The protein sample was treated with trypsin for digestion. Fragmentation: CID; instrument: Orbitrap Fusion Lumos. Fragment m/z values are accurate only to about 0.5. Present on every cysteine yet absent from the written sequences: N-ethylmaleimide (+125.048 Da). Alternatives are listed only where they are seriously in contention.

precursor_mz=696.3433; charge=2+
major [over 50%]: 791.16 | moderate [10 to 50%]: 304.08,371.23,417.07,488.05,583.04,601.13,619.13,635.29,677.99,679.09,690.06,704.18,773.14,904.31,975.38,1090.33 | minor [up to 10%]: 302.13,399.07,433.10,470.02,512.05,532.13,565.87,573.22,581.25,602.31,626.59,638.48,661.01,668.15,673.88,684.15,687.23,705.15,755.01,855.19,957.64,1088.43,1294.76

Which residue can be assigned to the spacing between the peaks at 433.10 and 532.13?
A difference of 99.03 is observed; it matches valine (V), residue mass 99.07.

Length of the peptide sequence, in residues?
It has 13 residues.

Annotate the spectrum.
b3 302.13
y2 304.08
b4-H2O 399.07
b4 417.07
y3 433.10
b5-H2O 470.02
b5 488.05
y4 532.13
a6 573.22
b6-H2O 583.04
b6 601.13
b6 13C 602.31
y5 619.13
b7-H2O 684.15
prec-H2O^2 687.23
y6 690.06
b8 773.14
y7 791.16
y8 904.31
y9 975.38
b11 1088.43
y10 1090.33

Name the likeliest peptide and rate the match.
PGFDAITASVEER
Confidence: near certain, 99%